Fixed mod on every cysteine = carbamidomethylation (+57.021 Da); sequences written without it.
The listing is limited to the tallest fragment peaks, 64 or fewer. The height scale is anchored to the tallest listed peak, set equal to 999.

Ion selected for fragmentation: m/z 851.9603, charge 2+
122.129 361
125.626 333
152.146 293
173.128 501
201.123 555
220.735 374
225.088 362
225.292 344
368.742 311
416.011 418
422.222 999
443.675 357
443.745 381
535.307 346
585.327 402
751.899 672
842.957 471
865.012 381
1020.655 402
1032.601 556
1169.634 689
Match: TVFGEHANKLAISSTK
How sure: 90%
Chemical formula: C75H123N21O24
Calculated mass: 1701.9050 Da
Residues the ladder does not order: T1-V2, F3-E5, A7-A11, S13-K16
Annotated peaks:
422.222  y4
535.307  y5
1032.601  y10
585.327  y11++
751.899  y14++
201.123  b2
173.128  a2
842.957  prec-H2O++

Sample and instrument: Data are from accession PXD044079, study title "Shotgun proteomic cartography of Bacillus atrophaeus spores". The biological source of the sample is Bacillus atrophaeus ATCC 9372. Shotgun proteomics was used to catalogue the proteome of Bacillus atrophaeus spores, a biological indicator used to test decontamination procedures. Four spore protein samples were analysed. Sample conditions: strain: ATCC 9372; material: spores; extract: SDS-PAGE single band, trypsin digest. Proteins were digested with trypsin. Recorded on Q Exactive HF.